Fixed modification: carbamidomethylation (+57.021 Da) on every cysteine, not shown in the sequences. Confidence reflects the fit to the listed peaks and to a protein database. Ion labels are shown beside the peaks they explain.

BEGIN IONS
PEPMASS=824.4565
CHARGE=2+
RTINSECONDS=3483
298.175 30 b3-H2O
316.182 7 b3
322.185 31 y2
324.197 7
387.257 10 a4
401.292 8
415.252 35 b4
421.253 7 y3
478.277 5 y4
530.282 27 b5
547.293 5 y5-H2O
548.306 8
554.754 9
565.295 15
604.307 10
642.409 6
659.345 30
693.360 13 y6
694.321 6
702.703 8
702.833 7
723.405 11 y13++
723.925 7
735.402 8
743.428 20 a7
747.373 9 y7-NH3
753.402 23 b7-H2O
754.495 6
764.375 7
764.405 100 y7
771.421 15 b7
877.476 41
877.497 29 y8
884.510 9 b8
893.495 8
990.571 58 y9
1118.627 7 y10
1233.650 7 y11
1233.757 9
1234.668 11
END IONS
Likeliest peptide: TTLVDQLLAQSGVFR 0.99
Chemical formula: C73H122N20O23
Calculated monoisotopic mass: 1646.8992 Da
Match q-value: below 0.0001
Source protein: Large ribosomal subunit assembly factor BipA (bipA, A0A0H3C6J8)
Protein positions: 17-31
Organism: Caulobacter vibrioides
Measured neutral mass: 1646.898 Da
Order not shown by the fragments: Q10-S11, F14-R15

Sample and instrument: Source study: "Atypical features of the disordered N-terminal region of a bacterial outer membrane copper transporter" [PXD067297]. Sample: Caulobacter vibrioides NA1000. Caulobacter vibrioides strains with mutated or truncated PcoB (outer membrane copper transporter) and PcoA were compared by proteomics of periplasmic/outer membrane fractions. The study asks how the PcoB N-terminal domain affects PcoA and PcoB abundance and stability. Digestion enzyme: trypsin. The instrument used was timsTOF Pro.